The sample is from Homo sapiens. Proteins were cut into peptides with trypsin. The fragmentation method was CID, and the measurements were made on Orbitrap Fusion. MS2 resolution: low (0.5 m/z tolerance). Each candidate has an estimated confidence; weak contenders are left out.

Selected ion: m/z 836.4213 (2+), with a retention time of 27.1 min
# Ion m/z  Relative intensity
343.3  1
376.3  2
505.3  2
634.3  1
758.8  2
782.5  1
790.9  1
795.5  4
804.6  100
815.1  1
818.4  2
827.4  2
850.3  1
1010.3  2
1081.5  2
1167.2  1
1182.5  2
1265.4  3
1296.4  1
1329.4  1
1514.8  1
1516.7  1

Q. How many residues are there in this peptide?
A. A total of 10 residues.

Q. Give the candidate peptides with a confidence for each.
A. (+229.16)-IM(+15.99)TAC(+57.02)SEEEK(+229.16)
Chance of being right: 99%
Could also be: -

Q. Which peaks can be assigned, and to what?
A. 376.3 [y1 +K(+229.16)], 505.3 [y2 +E], 804.6 [b5-H2O], 827.4 [prec-H2O++]

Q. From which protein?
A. Dystonin (DST, Q03001), residues 5895 to 5904.